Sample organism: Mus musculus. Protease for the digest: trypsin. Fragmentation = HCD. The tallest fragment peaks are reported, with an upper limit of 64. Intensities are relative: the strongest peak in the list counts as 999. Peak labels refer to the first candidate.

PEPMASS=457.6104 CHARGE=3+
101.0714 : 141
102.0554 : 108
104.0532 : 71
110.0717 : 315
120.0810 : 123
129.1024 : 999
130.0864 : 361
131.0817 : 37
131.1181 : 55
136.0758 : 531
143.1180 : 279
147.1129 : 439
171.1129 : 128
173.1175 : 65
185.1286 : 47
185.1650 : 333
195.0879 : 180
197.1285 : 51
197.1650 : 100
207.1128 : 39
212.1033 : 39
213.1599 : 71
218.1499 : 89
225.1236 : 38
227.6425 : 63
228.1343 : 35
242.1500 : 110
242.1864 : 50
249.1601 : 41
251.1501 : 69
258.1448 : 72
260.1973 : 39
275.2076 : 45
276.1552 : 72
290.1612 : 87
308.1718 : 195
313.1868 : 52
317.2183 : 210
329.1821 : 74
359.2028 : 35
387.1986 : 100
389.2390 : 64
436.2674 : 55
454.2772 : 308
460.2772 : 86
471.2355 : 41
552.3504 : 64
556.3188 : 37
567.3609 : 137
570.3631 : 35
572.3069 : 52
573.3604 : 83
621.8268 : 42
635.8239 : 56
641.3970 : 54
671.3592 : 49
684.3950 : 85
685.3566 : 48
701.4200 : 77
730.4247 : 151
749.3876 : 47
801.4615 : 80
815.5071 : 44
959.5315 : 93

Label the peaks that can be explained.
- y1+, 147.1129
- y2+, 260.1973
- y3+, 317.2183
- y4+, 454.2772
- y4++, 227.6425
- y5+, 567.3609
- y6+, 730.4247
- y7+, 801.4615
- y9+, 959.5315
- b2+, 242.1864
- b6+, 570.3631
- b7+, 641.3970
- b11++, 556.3188
- y1-H2O+, 129.1024
- y1-NH3+, 130.0864
- y4-H2O+, 436.2674
- b6-H2O+, 552.3504
- int(GLG), 228.1343
- int(IHG), 308.1718
- int(GLGT), 329.1821
- int(YIHG), 471.2355
- Imm-H, 110.0717
- Imm-Y, 136.0758

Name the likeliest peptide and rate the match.
KLGLGTAYIHGIK - 0.99
Likely interfering peptide: VLQLALEK (2+), giving b2+ 213.1599, y2+ 276.1552, y3+ 389.2390, y4+ 460.2772, y5+ 573.3604, y6+ 701.4200